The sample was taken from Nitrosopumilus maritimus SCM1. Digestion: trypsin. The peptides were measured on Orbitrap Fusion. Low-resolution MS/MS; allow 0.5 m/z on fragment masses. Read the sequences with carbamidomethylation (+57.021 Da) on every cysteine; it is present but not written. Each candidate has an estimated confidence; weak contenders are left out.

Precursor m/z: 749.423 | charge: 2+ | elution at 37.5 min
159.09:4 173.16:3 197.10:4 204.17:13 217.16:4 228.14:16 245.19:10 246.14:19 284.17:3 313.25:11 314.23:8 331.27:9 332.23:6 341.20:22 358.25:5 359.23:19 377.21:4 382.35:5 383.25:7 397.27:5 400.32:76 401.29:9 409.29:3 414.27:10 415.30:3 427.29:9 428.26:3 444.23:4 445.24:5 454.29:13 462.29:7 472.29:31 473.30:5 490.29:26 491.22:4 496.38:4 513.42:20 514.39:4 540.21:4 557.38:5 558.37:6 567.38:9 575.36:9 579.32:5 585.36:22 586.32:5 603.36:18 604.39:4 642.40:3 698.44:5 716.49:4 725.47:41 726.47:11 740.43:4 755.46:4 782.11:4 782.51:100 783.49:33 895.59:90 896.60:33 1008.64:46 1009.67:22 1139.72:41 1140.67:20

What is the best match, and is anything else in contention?
TGSIMIIGPDLPVGK
Probability correct: 99%

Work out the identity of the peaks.
204.17 y2 +GK; 400.32 y4 +PV; 513.42 y5 +L; 725.47 y7 +PD; 782.51 y8 +G; 895.59 y9 +I; 1008.64 y10 +I; 1139.72 y11 +M; 159.09 b2 +TG; 246.14 b3 +S; 359.23 b4 +I; 490.29 b5 +M; 603.36 b6 +I; 716.49 b7 +I; 382.35 y4-H2O; 383.25 y4-NH3; 496.38 y5-NH3; 228.14 b3-H2O; 341.20 b4-H2O; 472.29 b5-H2O; 585.36 b6-H2O; 698.44 b7-H2O; 755.46 b8-H2O; 331.27 a4; 462.29 a5; 575.36 a6; 740.43 prec-H2O++; 401.29 y4 isotope; 491.22 b5 isotope; 514.39 y5 isotope; 604.39 b6 isotope; 726.47 y7 isotope; 783.49 y8 isotope; 896.60 y9 isotope; 1009.67 y10 isotope; 1140.67 y11 isotope